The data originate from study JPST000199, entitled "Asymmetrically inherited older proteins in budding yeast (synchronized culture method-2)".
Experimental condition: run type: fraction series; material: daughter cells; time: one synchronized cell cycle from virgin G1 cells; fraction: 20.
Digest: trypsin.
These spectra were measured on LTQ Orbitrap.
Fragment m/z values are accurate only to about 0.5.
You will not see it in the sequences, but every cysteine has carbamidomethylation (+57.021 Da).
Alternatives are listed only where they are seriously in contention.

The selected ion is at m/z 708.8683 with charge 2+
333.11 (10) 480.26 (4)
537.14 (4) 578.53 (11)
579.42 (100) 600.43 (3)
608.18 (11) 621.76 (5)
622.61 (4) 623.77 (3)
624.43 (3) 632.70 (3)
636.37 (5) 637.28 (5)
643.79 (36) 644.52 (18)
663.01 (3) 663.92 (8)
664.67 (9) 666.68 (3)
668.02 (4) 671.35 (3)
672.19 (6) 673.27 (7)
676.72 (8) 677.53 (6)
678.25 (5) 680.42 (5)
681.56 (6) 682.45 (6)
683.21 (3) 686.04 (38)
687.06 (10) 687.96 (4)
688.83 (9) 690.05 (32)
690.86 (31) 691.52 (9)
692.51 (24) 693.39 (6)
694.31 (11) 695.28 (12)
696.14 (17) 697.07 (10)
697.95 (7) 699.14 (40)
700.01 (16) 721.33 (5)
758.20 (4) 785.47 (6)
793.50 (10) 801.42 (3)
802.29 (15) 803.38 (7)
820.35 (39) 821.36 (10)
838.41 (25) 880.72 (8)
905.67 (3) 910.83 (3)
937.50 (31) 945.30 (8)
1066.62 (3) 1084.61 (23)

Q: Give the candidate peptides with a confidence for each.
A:
1. NSMFGSTIPSTLR(+6.02) (0.99)

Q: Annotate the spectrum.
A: {"579.42": "y5", "820.35": "b8-H2O", "937.50": "y9", "838.41": "b8", "692.51": "y6", "1084.61": "y10", "333.11": "b3", "793.50": "y7", "693.39": "y6 iso1", "480.26": "b4", "537.14": "b5", "1066.62": "y10-H2O"}

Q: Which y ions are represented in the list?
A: y5, y6, y7, y9 and y10.

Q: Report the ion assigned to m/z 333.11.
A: You are looking at b3 at m/z 333.11, which corresponds to the first 3 residues (NSM), charge 1+.

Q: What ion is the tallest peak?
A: For m/z 579.42, the assignment is y5: the last 5 residues (PSTLR), charge 1+.